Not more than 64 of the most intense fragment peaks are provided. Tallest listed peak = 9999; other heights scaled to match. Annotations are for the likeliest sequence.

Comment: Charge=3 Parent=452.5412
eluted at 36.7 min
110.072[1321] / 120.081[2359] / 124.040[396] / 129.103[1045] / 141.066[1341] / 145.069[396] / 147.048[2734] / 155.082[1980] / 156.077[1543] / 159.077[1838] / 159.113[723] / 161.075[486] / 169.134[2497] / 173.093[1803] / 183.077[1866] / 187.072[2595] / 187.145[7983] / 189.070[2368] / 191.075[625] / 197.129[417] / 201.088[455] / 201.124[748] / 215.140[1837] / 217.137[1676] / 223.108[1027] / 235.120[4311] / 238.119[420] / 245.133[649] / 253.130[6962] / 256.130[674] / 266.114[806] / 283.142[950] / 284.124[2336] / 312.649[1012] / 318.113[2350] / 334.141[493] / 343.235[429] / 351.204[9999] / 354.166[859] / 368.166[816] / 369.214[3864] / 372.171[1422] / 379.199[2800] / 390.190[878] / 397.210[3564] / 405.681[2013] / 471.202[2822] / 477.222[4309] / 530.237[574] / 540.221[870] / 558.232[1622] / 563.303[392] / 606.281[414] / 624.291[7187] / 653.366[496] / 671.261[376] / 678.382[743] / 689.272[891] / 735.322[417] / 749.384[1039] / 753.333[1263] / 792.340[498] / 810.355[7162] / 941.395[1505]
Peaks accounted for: 156.077: y1 +H; 253.130: y2 +P; 390.190: y3 +H; 477.222: y4 +S; 624.291: y5 +F; 312.649: y5++; 753.333: y6 +Q[+0.9840]; 810.355: y7 +G; 405.681: y7++; 941.395: y8 +M; 471.202: y8++; 201.088: b2 +EA; 235.120: y2-H2O; 606.281: y5-H2O; 735.322: y6-H2O; 368.166: y6-H2O++; 792.340: y7-H2O; 183.077: b2-H2O; 284.124: b3-H2O; 397.210: b4-H2O; 173.093: a2; 159.077: internal GQ[+0.9840]-CO; 161.075: internal MG-CO; 187.072: internal GQ[+0.9840]; 187.145: internal TI-CO; 189.070: internal MG; 197.129: internal TI-H2O; 215.140: internal TI; 217.137: internal IM-CO; 245.133: internal IM; 318.113: internal MGQ[+0.9840]; 334.141: internal GQ[+0.9840]F; 110.072: imm H; 120.081: imm F
Candidate: EATIMGQ[+0.9840]FSHPH (confidence 0.99)
Formula: C59H86N16O19S; Theoretical neutral mass: 1354.5976 Da; Error: +3.1 ppm; From protein: Ephrin type-A receptor 1 (EPHA1, P21709); Position in protein: 673-684; Stretches of unproven order: E1-A2, T3-I4

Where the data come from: Material from Homo sapiens was analysed. Dissociation method: HCD.